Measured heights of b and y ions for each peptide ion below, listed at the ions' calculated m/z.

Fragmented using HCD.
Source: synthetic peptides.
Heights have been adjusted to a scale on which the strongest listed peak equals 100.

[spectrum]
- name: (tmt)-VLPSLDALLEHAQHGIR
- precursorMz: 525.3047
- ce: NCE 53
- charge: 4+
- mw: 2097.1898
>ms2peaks
175.1190 / 17 (y1+), 241.6453 / 1 (y4++), 288.2030 / 3 (y2+), 329.2386 / 100 (b1+), 345.2245 / 12 (y3+), 409.7226 / 7 (y7++), 442.3227 / 96 (b2+), 474.2439 / 2 (y8++),
482.2834 / 13 (y4+), 539.3754 / 4 (b3+), 610.3420 / 10 (y5+), 626.4075 / 22 (b4+), 681.3791 / 24 (y6+), 818.4380 / 13 (y7+), 854.5185 / 4 (b6+), 947.4806 / 6 (y8+),
1060.5647 / 3 (y9+)

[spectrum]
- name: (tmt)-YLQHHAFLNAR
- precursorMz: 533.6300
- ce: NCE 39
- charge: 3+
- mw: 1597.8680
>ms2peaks
175.1190 / 21 (y1+), 246.1561 / 5 (y2+), 360.1990 / 7 (y3+), 386.2212 / 4 (b4++), 393.2336 / 33 (b1+), 414.7274 / 23 (y7++), 454.7506 / 12 (b5++), 473.2831 / 16 (y4+),
483.2568 / 4 (y8++), 490.2692 / 14 (b6++), 506.3176 / 50 (b2+), 563.8034 / 6 (b7++), 620.3515 / 64 (y5+), 634.3762 / 93 (b3+), 677.3669 / 2 (b9++), 691.3886 / 100 (y6+),
712.8854 / 1 (b10++), 771.4351 / 47 (b4+), 828.4475 / 27 (y7+), 965.5064 / 5 (y8+), 1093.5649 / 1 (y9+)

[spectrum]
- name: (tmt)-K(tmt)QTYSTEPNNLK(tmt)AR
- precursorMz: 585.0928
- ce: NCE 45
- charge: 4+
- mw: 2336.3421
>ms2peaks
175.1190 / 70 (y1+), 246.1561 / 15 (y2+), 294.2177 / 18 (b1++), 302.2106 / 3 (y3++), 358.2470 / 26 (b2++), 358.7527 / 11 (y4++), 408.7708 / 45 (b3++), 415.7741 / 9 (y5++),
472.7956 / 4 (y6++), 490.3025 / 42 (b4++), 521.3220 / 100 (y7++), 533.8185 / 65 (b5++), 584.3423 / 31 (b6++), 585.8433 / 13 (y8++), 587.4281 / 15 (b1+), 603.4139 / 12 (y3+),
636.3671 / 7 (y9++), 648.8636 / 61 (b7++), 679.8831 / 10 (y10++), 697.3900 / 6 (b8++), 715.4867 / 5 (b2+), 716.4980 / 5 (y4+), 721.7507 / 10 (b13+++), 754.4115 / 9 (b9++),
761.4148 / 10 (y11++), 811.4329 / 5 (b10++), 811.9386 / 7 (y12++), 830.5410 / 6 (y5+), 867.9750 / 6 (b11++), 944.5839 / 6 (y6+), 1041.6366 / 35 (y7+), 1170.6792 / 5 (y8+),
1271.7269 / 6 (y9+), 1296.7200 / 4 (b7+), 1358.7589 / 5 (y10+)

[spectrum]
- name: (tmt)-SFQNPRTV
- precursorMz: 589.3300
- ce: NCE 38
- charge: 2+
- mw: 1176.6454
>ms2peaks
118.0863 / 4 (y1+), 219.1339 / 15 (y2+), 317.2022 / 26 (b1+), 375.2350 / 2 (y3+), 464.2707 / 27 (b2+), 472.2878 / 35 (y4+), 480.2667 / 49 (b6++), 530.7905 / 14 (b7++),
586.3307 / 11 (y5+), 592.3292 / 63 (b3+), 706.3721 / 100 (b4+), 714.3893 / 9 (y6+), 803.4249 / 5 (b5+), 861.4577 / 18 (y7+)

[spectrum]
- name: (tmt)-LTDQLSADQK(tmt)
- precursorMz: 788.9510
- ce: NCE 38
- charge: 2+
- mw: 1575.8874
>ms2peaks
343.2543 / 66 (b1+), 376.2757 / 42 (y1+), 444.3019 / 18 (b2+), 504.3343 / 100 (y2+), 559.3289 / 91 (b3+), 619.3613 / 15 (y3+), 687.3875 / 30 (b4+), 690.3984 / 12 (y4+),
777.4304 / 24 (y5+), 800.4716 / 16 (b5+), 887.5035 / 9 (b6+), 890.5145 / 8 (y6+), 958.5406 / 4 (b7+), 1018.5731 / 11 (y7+), 1073.5676 / 22 (b8+), 1133.6000 / 4 (y8+),
1201.6262 / 3 (b9+), 1234.6477 / 8 (y9+)

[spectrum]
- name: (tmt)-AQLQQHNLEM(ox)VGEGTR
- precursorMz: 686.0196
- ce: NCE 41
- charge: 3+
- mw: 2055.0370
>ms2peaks
175.1190 / 30 (y1+), 276.1666 / 3 (y2+), 301.2073 / 25 (b1+), 333.1881 / 28 (y3+), 429.2659 / 100 (b2+), 462.2307 / 3 (y4+), 468.2667 / 20 (b6++), 519.2521 / 23 (y5+),
525.2881 / 36 (b7++), 542.3500 / 67 (b3+), 581.8301 / 9 (b8++), 618.3206 / 19 (y6+), 646.3514 / 7 (b9++), 670.4086 / 82 (b4+), 719.8691 / 1 (b10++), 765.3560 / 3 (y7+),
798.4671 / 70 (b5+), 894.3986 / 3 (y8+), 935.5260 / 3 (b6+), 1007.4826 / 3 (y9+), 1121.5255 / 2 (y10+)

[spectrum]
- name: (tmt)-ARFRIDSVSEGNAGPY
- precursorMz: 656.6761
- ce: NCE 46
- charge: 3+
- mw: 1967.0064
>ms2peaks
182.0812 / 19 (y1+), 279.1339 / 100 (y2+), 301.2073 / 9 (b1+), 336.1554 / 8 (y3+), 380.7426 / 8 (b4++), 437.2846 / 9 (b5++), 457.3084 / 13 (b2+), 494.7981 / 54 (b6++),
538.3141 / 7 (b7++), 587.8483 / 2 (b8++), 604.3768 / 4 (b3+), 631.3644 / 6 (b9++), 695.8857 / 4 (b10++), 724.3964 / 9 (b11++), 781.4178 / 15 (b12++)

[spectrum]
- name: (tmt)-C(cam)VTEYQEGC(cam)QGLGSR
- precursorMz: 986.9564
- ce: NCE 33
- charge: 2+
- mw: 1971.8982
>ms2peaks
175.1190 / 26 (y1+), 262.1510 / 4 (y2+), 319.1725 / 15 (y3+), 390.2009 / 100 (b1+), 432.2565 / 9 (y4+), 489.2780 / 64 (y5+), 590.3170 / 31 (b3+), 617.3365 / 8 (y6+),
719.3596 / 66 (b4+), 777.3672 / 3 (y7+), 834.3887 / 63 (y8+), 882.4229 / 39 (b5+), 963.4313 / 21 (y9+), 1010.4814 / 30 (b6+), 1091.4899 / 19 (y10+), 1139.5240 / 29 (b7+),
1196.5455 / 9 (b8+), 1254.5531 / 33 (y11+), 1356.5762 / 5 (b9+), 1383.5957 / 12 (y12+), 1484.6348 / 31 (b10+), 1541.6562 / 5 (b11+), 1583.7118 / 15 (y14+)

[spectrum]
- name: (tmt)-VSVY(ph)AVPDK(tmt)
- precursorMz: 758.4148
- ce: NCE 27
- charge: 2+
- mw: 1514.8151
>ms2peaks
329.2386 / 76 (b1+), 376.2757 / 100 (y1+), 416.2707 / 25 (b2+), 491.3027 / 2 (y2+), 515.3391 / 15 (b3+), 588.3555 / 84 (y3+), 687.4238 / 7 (y4+), 829.4058 / 9 (b5+),
928.4742 / 37 (b6+), 1001.4906 / 6 (y6+), 1100.5591 / 5 (y7+), 1140.5540 / 25 (b8+), 1187.5911 / 20 (y8+)

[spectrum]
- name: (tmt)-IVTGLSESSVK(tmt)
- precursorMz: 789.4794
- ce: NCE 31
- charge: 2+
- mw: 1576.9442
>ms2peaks
343.2543 / 100 (b1+), 376.2757 / 65 (y1+), 442.3227 / 71 (b2+), 475.3441 / 14 (y2+), 543.3704 / 36 (b3+), 562.3762 / 15 (y3+), 600.3918 / 22 (b4+), 618.3558 / 1 (y10++),
649.4082 / 37 (y4+), 713.4759 / 38 (b5+), 778.4508 / 19 (y5+), 800.5079 / 17 (b6+), 865.4828 / 46 (y6+), 929.5505 / 21 (b7+), 978.5669 / 9 (y7+), 1016.5825 / 10 (b8+),
1035.5884 / 34 (y8+), 1103.6146 / 12 (b9+), 1136.6360 / 59 (y9+), 1202.6830 / 12 (b10+), 1235.7045 / 65 (y10+)

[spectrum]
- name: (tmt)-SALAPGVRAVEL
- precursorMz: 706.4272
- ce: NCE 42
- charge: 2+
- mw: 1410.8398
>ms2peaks
132.1019 / 4 (y1+), 261.1445 / 2 (y2+), 317.2022 / 45 (b1+), 388.2393 / 60 (b2+), 491.3058 / 22 (b8++), 501.3234 / 65 (b3+), 526.8243 / 6 (b9++), 572.3605 / 100 (b4+),
576.3585 / 4 (b10++), 587.3511 / 4 (y5+), 640.8798 / 8 (b11++), 669.4133 / 2 (b5+), 686.4196 / 2 (y6+), 726.4348 / 25 (b6+), 743.4410 / 3 (y7+), 825.5032 / 7 (b7+),
840.4938 / 22 (y8+), 911.5309 / 15 (y9+), 1024.6150 / 8 (y10+), 1095.6521 / 10 (y11+)

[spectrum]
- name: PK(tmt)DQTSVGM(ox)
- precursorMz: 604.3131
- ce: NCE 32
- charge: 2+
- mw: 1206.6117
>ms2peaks
166.0532 / 62 (y1+), 223.0747 / 100 (y2+), 322.1431 / 25 (y3+), 349.7054 / 30 (b4++), 400.2292 / 22 (b5++), 443.7452 / 37 (b6++), 455.3179 / 20 (b2+), 493.2794 / 9 (b7++),
570.3448 / 34 (b3+), 698.4034 / 38 (b4+), 799.4511 / 33 (b5+), 886.4832 / 56 (b6+), 985.5516 / 55 (b7+), 1042.5730 / 29 (b8+)

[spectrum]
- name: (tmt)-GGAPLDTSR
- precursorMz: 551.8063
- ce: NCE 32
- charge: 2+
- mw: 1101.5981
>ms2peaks
175.1190 / 26 (y1+), 262.1510 / 3 (y2+), 287.1917 / 4 (b1+), 363.1987 / 100 (y3+), 415.2502 / 29 (b3+), 478.2256 / 3 (y4+), 512.3030 / 3 (b4+), 625.3871 / 16 (b5+),
688.3624 / 8 (y6+), 740.4140 / 92 (b6+), 759.3995 / 4 (y7+), 816.4210 / 5 (y8+), 841.4617 / 12 (b7+), 928.4937 / 13 (b8+)